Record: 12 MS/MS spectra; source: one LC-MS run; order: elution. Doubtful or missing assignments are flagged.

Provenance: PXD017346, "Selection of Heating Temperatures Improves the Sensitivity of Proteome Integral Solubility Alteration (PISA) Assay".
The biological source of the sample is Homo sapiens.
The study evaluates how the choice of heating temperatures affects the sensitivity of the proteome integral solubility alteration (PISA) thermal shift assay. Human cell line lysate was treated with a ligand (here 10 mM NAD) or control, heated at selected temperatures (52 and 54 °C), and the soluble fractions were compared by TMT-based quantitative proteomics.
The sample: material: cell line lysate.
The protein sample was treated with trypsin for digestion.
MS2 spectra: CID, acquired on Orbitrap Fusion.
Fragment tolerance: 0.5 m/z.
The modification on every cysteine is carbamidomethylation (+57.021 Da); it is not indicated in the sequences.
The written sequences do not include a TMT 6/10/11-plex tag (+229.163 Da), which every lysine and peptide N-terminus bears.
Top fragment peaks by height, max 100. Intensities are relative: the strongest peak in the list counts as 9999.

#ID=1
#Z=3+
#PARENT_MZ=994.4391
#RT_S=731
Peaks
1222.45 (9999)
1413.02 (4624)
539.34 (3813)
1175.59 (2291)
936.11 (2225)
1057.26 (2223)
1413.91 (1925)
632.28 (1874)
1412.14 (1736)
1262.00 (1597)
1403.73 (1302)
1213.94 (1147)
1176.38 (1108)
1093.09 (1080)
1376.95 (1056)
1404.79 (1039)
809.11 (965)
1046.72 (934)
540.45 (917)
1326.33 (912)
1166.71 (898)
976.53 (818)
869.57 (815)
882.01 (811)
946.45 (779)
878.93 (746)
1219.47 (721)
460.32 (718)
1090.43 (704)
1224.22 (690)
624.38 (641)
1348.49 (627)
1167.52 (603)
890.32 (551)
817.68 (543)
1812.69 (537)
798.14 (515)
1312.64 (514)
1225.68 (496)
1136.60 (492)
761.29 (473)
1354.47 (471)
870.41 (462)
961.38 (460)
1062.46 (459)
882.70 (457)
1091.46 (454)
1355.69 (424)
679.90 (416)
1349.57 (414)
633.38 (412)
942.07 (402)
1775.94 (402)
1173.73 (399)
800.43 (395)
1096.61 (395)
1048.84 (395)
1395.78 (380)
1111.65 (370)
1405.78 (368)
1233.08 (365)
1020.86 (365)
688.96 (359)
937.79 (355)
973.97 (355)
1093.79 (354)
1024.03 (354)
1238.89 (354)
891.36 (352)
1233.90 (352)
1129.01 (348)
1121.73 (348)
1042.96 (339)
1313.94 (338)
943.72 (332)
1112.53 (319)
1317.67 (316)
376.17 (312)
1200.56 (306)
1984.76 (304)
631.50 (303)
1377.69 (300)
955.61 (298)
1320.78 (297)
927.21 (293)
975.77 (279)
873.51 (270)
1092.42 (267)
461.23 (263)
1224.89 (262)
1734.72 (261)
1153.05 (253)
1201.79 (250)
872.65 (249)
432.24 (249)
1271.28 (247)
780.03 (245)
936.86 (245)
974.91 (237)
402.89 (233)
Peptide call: TEGDEEAEEEQEENLEASGDYK with a sodium ion in place of a proton (+21.982 Da); the site is not settled - 90%
From protein: X-ray repair cross-complementing protein 6 (XRCC6, P12956)
Interpreted peaks:
| m/z | ion |
|---|---|
| 539.34 | y2 |
| 869.57 | y6 |
| 1111.65 | y8 |
| 1225.68 | y9 |
| 1376.95 | y10 |
| 817.68 | y12²⁺ |
| 882.01 | y13²⁺ |
| 946.45 | y14²⁺ |
| 1046.72 | y16²⁺ |
| 1175.59 | y18²⁺ |
| 1233.08 | y19²⁺ |
| 1262.00 | y20²⁺ |
| 1326.33 | y21²⁺ |
| 460.32 | b2 |
| 632.28 | b4 |
| 761.29 | b5 |
| 890.32 | b6 |
| 961.38 | b7 |
| 1090.43 | b8 |
| 1219.47 | b9 |
| 1348.49 | b10 |
| 878.93 | b13²⁺ |
| 936.11 | b14²⁺ |
| 1057.26 | b16²⁺ |
| 1222.45 | b20²⁺ |
| 1166.71 | y18-H2O²⁺ |
| 432.24 | a2 |
| 461.23 | b2+i |
| 540.45 | y2+i |
| 633.38 | b4+i |
| 870.41 | y6+i |
| 891.36 | b6+i |
| 1091.46 | b8+i |
| 1112.53 | y8+i |
| 1349.57 | b10+i |

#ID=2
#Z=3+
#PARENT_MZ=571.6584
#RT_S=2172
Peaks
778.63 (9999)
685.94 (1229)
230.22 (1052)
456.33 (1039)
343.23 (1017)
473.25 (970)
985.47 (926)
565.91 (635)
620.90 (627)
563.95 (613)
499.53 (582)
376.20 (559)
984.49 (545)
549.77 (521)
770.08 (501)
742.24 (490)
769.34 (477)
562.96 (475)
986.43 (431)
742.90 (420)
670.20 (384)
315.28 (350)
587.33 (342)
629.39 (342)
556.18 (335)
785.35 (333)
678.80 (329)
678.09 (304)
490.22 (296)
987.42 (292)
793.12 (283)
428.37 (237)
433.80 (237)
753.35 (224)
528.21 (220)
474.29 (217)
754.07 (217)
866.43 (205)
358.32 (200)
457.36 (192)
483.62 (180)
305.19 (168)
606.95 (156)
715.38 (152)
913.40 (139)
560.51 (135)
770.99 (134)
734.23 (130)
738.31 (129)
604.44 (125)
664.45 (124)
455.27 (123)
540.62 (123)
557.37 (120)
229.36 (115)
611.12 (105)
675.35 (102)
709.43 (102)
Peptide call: LLDYLQENPK and a sodium ion in place of a proton (+21.982 Da), position not fixed by the fragments - 90%
From protein: B-cell lymphoma/leukemia 10 (BCL10, O95999)
Interpreted peaks:
| m/z | ion |
|---|---|
| 376.20 | y1 |
| 473.25 | y2 |
| 587.33 | y3 |
| 866.43 | y5 |
| 433.80 | y5²⁺ |
| 490.22 | y6²⁺ |
| 629.39 | y8²⁺ |
| 685.94 | y9²⁺ |
| 343.23 | b1 |
| 456.33 | b2 |
| 563.95 | b7²⁺ |
| 315.28 | a1 |
| 428.37 | a2 |
| 457.36 | b2+i |
| 474.29 | y2+i |

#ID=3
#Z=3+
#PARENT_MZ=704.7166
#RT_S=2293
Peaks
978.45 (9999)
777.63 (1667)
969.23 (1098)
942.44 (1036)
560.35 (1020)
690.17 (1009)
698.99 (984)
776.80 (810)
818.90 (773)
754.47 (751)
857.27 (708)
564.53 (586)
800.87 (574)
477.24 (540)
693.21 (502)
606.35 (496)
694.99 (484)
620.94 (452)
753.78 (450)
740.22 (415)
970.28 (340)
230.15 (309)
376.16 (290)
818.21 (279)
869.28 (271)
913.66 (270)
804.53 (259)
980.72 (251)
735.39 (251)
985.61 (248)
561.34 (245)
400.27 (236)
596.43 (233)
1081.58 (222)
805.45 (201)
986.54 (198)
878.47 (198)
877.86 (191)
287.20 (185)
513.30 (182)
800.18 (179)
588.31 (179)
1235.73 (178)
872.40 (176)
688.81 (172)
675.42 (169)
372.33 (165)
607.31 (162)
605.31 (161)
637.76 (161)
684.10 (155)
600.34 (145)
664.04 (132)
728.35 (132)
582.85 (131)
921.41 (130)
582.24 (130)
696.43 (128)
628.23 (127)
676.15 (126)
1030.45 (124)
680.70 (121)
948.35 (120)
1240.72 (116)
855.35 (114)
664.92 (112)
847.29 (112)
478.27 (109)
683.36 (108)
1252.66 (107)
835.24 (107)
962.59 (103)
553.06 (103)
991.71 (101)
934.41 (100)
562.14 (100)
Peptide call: unknown

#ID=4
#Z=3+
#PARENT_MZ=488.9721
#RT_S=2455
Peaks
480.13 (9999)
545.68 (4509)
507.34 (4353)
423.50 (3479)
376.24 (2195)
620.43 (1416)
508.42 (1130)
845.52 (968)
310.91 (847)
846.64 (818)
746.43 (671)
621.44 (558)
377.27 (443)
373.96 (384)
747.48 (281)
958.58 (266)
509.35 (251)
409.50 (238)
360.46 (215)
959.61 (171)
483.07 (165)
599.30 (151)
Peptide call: QIGAFVLMK - 99%
PTMs: only the fixed ones | Explained intensity: 96% | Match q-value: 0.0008 | From protein: Stress-70 protein, mitochondrial (HSPA9, P38646)
Interpreted peaks:
| m/z | ion |
|---|---|
| 376.24 | y1 |
| 507.34 | y2 |
| 620.43 | y3 |
| 310.91 | y3²⁺ |
| 360.46 | y4²⁺ |
| 599.30 | b4 |
| 746.43 | b5 |
| 373.96 | b5²⁺ |
| 845.52 | b6 |
| 423.50 | b6²⁺ |
| 958.58 | b7 |
| 480.13 | b7²⁺ |
| 545.68 | b8²⁺ |
| 377.27 | y1+i |
| 508.42 | y2+i |
| 621.44 | y3+i |
| 747.48 | b5+i |
| 959.61 | b7+i |

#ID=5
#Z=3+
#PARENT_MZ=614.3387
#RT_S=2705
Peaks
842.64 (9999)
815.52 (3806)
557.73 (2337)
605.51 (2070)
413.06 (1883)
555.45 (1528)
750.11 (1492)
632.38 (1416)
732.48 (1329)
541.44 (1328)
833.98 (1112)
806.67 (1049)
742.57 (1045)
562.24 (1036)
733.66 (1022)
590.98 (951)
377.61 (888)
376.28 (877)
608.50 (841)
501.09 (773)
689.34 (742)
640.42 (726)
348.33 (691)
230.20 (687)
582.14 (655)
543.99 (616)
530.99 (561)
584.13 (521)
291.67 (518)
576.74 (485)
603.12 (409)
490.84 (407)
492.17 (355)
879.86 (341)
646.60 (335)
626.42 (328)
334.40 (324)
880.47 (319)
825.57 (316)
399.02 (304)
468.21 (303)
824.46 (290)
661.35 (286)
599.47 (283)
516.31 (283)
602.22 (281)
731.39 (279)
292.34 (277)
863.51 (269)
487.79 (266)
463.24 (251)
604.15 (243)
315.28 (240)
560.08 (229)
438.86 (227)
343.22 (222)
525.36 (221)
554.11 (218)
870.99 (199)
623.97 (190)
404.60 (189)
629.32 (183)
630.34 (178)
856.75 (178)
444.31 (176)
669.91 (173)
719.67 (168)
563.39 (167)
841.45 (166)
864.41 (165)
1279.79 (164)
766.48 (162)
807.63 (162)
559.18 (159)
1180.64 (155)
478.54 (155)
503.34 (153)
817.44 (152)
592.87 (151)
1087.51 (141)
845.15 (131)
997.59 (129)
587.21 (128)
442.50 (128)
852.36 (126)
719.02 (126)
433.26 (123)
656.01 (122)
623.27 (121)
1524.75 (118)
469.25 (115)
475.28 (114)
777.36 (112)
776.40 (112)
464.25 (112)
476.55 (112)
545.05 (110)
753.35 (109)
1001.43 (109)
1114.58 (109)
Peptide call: ICEVINEAVWK plus a sodium ion in place of a proton (+21.982 Da), site not determined - 90%
From protein: Tripeptidyl-peptidase 2 (TPP2, P29144)
Interpreted peaks:
| m/z | ion |
|---|---|
| 376.28 | y1 |
| 562.24 | y2 |
| 732.48 | y4 |
| 605.51 | y8²⁺ |
| 750.11 | y10²⁺ |
| 343.22 | b1 |
| 632.38 | b3 |
| 731.39 | b4 |
| 555.45 | b7²⁺ |
| 590.98 | b8²⁺ |
| 640.42 | b9²⁺ |
| 315.28 | a1 |
| 608.50 | p-H2O³⁺ |
| 563.39 | y2+i |

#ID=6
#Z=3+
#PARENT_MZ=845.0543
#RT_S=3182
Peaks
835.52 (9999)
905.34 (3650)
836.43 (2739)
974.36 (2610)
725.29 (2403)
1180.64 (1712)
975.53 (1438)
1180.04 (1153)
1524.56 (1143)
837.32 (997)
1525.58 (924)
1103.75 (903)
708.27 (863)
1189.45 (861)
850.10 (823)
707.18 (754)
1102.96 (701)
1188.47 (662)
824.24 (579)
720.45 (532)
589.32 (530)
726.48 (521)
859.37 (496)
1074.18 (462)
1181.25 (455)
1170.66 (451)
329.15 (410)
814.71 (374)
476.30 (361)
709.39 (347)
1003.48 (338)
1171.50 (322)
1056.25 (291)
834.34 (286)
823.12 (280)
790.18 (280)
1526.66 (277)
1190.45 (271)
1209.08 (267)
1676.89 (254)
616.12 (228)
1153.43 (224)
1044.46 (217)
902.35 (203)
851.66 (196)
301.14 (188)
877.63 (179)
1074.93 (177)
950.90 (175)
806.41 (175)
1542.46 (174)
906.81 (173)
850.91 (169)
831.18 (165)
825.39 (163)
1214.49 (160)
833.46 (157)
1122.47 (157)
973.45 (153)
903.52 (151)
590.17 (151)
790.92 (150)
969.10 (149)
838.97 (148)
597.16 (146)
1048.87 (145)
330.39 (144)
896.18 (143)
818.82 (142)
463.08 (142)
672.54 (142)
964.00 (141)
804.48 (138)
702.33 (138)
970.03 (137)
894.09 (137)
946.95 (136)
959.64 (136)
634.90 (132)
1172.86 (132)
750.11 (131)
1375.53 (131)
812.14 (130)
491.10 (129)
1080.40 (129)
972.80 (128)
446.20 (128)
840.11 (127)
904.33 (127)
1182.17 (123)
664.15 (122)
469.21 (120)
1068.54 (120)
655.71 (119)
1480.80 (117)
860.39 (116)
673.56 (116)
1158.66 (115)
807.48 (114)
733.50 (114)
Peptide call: VFLMDPAWNPAAEDQCFDR plus a sodium ion in place of a proton (+21.982 Da), site not determined - 90%
From protein: Helicase-like transcription factor (HLTF, Q14527)
Interpreted peaks:
| m/z | ion |
|---|---|
| 725.29 | y5 |
| 616.12 | y10²⁺ |
| 850.10 | y14²⁺ |
| 1102.96 | y18²⁺ |
| 329.15 | b1 |
| 476.30 | b2 |
| 589.32 | b3 |
| 720.45 | b4 |
| 835.52 | b5 |
| 1003.48 | b7 |
| 1189.45 | b8 |
| 905.34 | b14²⁺ |
| 1180.04 | b18²⁺ |
| 707.18 | y5-H2O |
| 708.27 | y5-NH3 |
| 974.36 | y7-NH3 |
| 1044.46 | y8-H2O |
| 590.17 | b3+i |
| 709.39 | y5-NH3+i |
| 726.48 | y5+i |
| 975.53 | y7-NH3+i |
| 1190.45 | b8+i |

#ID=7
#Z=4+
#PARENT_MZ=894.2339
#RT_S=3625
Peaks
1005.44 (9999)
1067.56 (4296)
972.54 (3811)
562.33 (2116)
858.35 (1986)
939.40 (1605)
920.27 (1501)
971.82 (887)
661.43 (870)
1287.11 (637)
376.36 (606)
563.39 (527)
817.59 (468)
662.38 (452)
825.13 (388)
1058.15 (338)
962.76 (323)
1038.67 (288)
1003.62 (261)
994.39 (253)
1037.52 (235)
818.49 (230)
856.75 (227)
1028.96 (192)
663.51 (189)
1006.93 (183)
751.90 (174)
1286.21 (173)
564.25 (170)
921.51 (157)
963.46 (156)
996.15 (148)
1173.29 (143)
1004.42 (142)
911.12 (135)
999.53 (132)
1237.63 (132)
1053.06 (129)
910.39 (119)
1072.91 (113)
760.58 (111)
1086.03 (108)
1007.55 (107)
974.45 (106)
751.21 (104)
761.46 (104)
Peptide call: CFDVKDVQMLQDAISKMDPTDAK as its M+2 isotope - 95%
PTMs: only the fixed ones | Explained intensity: 47% | From protein: Hsp90 co-chaperone Cdc37 (CDC37, Q16543)
Interpreted peaks:
| m/z | ion |
|---|---|
| 376.36 | y1 |
| 562.33 | y3 |
| 939.40 | y13²⁺ |
| 1005.44 | b13²⁺ |
| 858.35 | y6-NH3 |
| 563.39 | y3+i |

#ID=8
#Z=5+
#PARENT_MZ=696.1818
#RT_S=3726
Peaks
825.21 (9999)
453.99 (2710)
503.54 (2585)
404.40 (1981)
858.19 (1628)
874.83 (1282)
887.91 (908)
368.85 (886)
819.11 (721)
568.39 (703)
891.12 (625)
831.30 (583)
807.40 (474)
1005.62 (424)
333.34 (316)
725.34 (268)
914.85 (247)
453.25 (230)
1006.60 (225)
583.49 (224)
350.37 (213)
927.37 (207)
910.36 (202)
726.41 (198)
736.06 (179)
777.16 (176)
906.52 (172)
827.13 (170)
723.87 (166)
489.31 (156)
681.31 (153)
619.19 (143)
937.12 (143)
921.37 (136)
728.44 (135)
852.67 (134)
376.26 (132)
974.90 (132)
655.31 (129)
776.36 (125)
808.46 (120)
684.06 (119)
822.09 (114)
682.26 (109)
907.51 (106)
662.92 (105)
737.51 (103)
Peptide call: VAPAPAAVVPPTGPGM(ox)APVPTGVFTDIPISNIR with a sodium ion in place of a proton (+21.982 Da); the site is not settled - 35%
Interpreted peaks:
| m/z | ion |
|---|---|
| 350.37 | y6²⁺ |
| 874.83 | y16²⁺ |
| 568.39 | b4 |
| 368.85 | b6²⁺ |
| 807.40 | b7 |
| 404.40 | b7²⁺ |
| 453.99 | b8²⁺ |
| 1005.62 | b9 |
| 503.54 | b9²⁺ |
| 808.46 | b7+i |
| 1006.60 | b9+i |

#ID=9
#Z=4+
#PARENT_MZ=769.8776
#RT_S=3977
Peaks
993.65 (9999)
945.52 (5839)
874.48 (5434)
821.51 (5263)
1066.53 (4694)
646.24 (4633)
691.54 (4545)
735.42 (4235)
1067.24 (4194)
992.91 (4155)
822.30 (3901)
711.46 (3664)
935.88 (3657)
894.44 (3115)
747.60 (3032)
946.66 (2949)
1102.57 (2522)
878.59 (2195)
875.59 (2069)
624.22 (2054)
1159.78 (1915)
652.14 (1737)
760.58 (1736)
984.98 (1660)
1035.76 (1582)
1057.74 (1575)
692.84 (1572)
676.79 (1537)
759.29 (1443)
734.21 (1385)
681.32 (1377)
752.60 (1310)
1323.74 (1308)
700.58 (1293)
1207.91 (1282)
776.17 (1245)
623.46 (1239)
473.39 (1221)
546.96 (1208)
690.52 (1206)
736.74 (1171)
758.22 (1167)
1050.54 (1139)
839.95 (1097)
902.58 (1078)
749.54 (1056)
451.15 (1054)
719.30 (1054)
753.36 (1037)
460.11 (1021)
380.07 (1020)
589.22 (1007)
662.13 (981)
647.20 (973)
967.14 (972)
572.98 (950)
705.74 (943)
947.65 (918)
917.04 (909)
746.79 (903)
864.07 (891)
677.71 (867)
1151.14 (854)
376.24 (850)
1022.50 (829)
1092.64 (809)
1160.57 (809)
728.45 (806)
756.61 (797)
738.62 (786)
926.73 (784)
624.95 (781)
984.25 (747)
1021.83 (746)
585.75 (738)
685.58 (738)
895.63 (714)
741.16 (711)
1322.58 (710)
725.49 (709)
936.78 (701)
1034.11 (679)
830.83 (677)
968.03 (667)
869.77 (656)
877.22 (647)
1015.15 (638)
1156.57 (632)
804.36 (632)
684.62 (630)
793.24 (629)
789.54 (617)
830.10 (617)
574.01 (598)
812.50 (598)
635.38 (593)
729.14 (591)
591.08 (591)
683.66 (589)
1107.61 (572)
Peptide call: VMEGLDAFDDLMQHTHIQPW(diox)YLR - 80%
Interpreted peaks:
| m/z | ion |
|---|---|
| 451.15 | y3 |
| 894.44 | y6 |
| 572.98 | y8²⁺ |
| 623.46 | y9²⁺ |
| 821.51 | y12²⁺ |
| 935.88 | y14²⁺ |
| 624.22 | y14³⁺ |
| 992.91 | y15²⁺ |
| 1066.53 | y16²⁺ |
| 711.46 | y16³⁺ |
| 735.42 | y17³⁺ |
| 1159.78 | y18²⁺ |
| 460.11 | b2 |
| 589.22 | b3 |
| 646.24 | b4 |
| 759.29 | b5 |
| 874.48 | b6 |
| 945.52 | b7 |
| 1092.64 | b8 |
| 1322.58 | b10 |
| 967.14 | b15²⁺ |
| 1035.76 | b16²⁺ |
| 647.20 | b4+i |
| 875.59 | b6+i |
| 895.63 | y6+i |
| 946.66 | b7+i |

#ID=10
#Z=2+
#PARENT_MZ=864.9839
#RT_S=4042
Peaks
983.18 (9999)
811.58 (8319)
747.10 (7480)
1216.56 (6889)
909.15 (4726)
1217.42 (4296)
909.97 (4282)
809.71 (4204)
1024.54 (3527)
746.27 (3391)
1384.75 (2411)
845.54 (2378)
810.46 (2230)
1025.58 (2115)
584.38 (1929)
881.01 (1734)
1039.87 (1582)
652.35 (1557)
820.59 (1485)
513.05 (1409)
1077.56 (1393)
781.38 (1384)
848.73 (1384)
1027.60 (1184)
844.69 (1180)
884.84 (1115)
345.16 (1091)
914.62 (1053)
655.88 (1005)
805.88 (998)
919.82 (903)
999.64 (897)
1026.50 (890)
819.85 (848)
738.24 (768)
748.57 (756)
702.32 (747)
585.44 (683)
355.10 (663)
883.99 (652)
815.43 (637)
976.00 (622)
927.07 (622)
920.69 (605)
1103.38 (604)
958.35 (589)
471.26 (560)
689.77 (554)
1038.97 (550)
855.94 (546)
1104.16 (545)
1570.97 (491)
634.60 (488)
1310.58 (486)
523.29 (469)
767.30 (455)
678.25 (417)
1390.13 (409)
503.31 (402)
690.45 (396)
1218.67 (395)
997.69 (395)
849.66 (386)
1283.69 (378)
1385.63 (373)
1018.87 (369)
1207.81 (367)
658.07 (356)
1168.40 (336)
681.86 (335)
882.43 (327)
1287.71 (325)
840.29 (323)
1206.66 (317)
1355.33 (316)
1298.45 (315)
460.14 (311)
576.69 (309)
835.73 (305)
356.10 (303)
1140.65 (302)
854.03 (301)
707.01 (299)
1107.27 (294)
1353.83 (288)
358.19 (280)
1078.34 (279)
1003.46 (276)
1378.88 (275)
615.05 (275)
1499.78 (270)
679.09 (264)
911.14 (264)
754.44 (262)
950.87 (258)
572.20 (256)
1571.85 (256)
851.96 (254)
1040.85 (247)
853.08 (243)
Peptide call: DPFLLFDEFK - 90%
PTMs: only the fixed ones | Explained intensity: 11% | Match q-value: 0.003 | From protein: Pirin (PIR, O00625)
Interpreted peaks:
| m/z | ion |
|---|---|
| 523.29 | y2 |
| 652.35 | y3 |
| 767.30 | y4 |
| 914.62 | y5 |
| 1027.60 | y6 |
| 1140.65 | y7 |
| 1287.71 | y8 |
| 1384.75 | y9 |
| 345.16 | b1 |
| 702.32 | b4 |
| 815.43 | b5 |
| 1077.56 | b7 |
| 1206.66 | b8 |
| 1353.83 | b9 |
| 358.19 | y1-H2O |
| 1385.63 | y9+i |

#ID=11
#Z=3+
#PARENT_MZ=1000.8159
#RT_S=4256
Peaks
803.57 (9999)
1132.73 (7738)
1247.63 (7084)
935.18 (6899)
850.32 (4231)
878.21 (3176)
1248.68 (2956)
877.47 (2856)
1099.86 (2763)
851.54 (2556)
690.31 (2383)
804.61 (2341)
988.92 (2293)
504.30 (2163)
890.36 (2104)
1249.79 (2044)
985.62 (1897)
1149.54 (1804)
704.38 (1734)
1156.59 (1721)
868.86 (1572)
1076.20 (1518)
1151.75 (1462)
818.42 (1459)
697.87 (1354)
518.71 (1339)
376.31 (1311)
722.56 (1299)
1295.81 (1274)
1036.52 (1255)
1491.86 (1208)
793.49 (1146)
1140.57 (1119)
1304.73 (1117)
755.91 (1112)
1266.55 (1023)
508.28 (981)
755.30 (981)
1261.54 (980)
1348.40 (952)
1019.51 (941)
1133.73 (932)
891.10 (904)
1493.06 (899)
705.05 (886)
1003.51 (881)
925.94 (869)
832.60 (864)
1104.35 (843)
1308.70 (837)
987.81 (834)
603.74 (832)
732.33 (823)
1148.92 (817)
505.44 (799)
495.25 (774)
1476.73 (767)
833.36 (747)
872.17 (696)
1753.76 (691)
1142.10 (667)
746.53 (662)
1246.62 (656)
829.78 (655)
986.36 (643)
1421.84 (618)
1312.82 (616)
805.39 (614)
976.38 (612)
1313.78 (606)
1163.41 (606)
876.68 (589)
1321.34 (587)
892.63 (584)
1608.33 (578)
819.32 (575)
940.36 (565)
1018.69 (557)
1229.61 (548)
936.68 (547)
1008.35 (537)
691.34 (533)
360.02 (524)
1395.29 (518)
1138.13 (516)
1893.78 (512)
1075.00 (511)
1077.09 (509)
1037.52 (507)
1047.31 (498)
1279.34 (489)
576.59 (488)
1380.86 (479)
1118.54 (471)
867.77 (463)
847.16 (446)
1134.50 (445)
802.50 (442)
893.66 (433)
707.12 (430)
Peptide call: DYPVVSIEDPFDQDDWGAW(diox)QK - 90%
PTMs: dioxidation on W19 | Explained intensity: 57% | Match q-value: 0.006 | From protein: Alpha-enolase (ENO1, P06733)
Interpreted peaks:
| m/z | ion |
|---|---|
| 376.31 | y1 |
| 504.30 | y2 |
| 722.56 | y3 |
| 793.49 | y4 |
| 850.32 | y5 |
| 1036.52 | y6 |
| 518.71 | y6²⁺ |
| 1151.75 | y7 |
| 1266.55 | y8 |
| 697.87 | y9²⁺ |
| 755.30 | y10²⁺ |
| 1753.76 | y12 |
| 877.47 | y12²⁺ |
| 935.18 | y13²⁺ |
| 1099.86 | y16²⁺ |
| 1148.92 | y17²⁺ |
| 508.28 | b2 |
| 704.38 | b4 |
| 803.57 | b5 |
| 890.36 | b6 |
| 1003.51 | b7 |
| 1132.73 | b8 |
| 1247.63 | b9 |
| 1491.86 | b11 |
| 1076.20 | b16²⁺ |
| 1104.35 | b17²⁺ |
| 1019.51 | y6-NH3 |
| 985.62 | b7-H2O |
| 1229.61 | b9-H2O |
| 505.44 | y2+i |
| 804.61 | b5+i |
| 1037.52 | y6+i |
| 1133.73 | b8+i |
| 1248.68 | b9+i |

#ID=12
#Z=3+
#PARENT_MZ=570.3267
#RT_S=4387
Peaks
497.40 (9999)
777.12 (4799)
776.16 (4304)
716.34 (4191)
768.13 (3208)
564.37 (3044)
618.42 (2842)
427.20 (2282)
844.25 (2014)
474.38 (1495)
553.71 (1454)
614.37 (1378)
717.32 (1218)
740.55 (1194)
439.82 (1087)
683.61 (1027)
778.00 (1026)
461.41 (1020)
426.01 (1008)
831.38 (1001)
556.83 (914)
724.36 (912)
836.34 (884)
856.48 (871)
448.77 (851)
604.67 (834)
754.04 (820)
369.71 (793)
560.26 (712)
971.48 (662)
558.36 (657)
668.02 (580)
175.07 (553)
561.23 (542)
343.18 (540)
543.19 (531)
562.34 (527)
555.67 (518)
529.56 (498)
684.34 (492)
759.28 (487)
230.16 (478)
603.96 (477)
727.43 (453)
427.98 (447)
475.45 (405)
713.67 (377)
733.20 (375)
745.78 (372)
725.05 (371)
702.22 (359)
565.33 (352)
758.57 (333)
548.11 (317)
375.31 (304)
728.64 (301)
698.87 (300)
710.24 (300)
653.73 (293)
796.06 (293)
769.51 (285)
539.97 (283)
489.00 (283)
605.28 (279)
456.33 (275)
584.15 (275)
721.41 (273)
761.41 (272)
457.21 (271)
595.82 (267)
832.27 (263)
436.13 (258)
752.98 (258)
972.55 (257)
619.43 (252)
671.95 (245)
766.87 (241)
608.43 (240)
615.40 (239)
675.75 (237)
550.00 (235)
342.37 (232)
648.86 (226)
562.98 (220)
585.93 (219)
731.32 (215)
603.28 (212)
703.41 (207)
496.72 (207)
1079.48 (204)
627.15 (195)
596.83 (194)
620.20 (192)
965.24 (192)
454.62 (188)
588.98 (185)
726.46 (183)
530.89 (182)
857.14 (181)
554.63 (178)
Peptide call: LLSALEDLEVLSR, carrying a sodium ion in place of a proton (+21.982 Da) at an undetermined site - 90%
From protein: Mediator of RNA polymerase II transcription subunit 4 (MED4, Q9NPJ6)
Interpreted peaks:
| m/z | ion |
|---|---|
| 175.07 | y1 |
| 375.31 | y3 |
| 474.38 | y4 |
| 603.28 | y5 |
| 716.34 | y6 |
| 427.20 | y7²⁺ |
| 683.61 | y12²⁺ |
| 343.18 | b1 |
| 543.19 | b3 |
| 614.37 | b4 |
| 727.43 | b5 |
| 856.48 | b6 |
| 497.40 | b7²⁺ |
| 553.71 | b8²⁺ |
| 724.36 | b11²⁺ |
| 768.13 | b12²⁺ |
| 836.34 | y7-NH3 |
| 618.42 | b9²⁺ or y11-H2O²⁺ |
| 564.37 | p-H2O³⁺ |
| 475.45 | y4+i |
| 615.40 | b4+i |
| 717.32 | y6+i |